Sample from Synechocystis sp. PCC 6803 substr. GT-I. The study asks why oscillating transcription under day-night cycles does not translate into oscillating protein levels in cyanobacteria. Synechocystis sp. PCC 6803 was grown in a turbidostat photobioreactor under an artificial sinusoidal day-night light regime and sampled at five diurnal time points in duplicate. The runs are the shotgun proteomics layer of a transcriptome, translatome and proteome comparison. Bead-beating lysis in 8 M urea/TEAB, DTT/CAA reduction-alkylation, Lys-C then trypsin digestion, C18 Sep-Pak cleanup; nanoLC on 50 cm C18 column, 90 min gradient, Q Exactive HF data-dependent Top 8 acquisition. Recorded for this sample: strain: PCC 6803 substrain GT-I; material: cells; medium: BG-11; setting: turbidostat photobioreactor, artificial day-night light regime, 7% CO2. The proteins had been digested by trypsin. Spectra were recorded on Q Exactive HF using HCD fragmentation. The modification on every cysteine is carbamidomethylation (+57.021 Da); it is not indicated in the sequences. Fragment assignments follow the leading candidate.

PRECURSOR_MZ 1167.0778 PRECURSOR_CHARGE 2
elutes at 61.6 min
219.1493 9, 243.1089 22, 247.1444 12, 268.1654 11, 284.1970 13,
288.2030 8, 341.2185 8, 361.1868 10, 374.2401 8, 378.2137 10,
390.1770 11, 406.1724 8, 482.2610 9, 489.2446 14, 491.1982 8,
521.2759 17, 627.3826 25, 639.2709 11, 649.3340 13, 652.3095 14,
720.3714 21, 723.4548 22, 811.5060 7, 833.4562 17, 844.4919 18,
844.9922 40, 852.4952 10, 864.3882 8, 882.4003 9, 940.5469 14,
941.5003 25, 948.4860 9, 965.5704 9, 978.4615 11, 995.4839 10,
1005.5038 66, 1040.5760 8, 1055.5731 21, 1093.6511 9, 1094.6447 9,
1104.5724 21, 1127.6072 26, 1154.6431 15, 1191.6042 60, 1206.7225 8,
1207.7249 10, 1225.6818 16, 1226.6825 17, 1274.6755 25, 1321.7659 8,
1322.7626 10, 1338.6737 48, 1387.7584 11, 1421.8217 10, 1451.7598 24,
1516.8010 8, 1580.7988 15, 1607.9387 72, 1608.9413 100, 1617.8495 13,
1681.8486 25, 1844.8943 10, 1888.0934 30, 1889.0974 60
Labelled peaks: 219.15 [a2+], 247.14 [b2+], 361.19 [b3+], 374.24 [y3+], 390.18 [int(FNQ)], 406.17 [int(NQY)], 489.24 [b4+], 521.28 [y4+], 649.33 [y5+], 652.31 [b5+], 720.37 [y6+], 833.46 [y7+], 864.39 [b7-H2O+], 882.40 [b7+], 941.50 [y9-CH4SO+], 948.49 [y8+], 978.46 [b8-NH3+], 995.48 [b8+], 1005.50 [y9+], 1040.58 [y10-CH4SO+], 1104.57 [y10+], 1127.61 [y11-CH4SO+], 1191.60 [y11+], 1274.68 [y12-CH4SO+], 1338.67 [y12+], 1387.76 [y13-CH4SO+], 1451.76 [y13+], 1516.80 [y14-CH4SO+], 1580.80 [y14+], 1617.85 [y15-CH4SO+], 1681.85 [y15+]
Call: VFNQYTELFSVGDLAQM[Oxidation]VQK (prob. 99%)
Mods: oxidation on M17; Chemical formula: C105H161N25O33S; Theoretical neutral mass: 2332.1409 Da; Precursor error: +0.0 ppm; Matched intensity: 47%; Cleavages seen: 16 of 19; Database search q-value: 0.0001; Source protein: Sulfolipid biosynthesis protein SqdB (sqdB, P73128); Residues: 289-308; Observed mass: 2332.141 Da; Order not shown by the fragments: V1-F2, V18-K20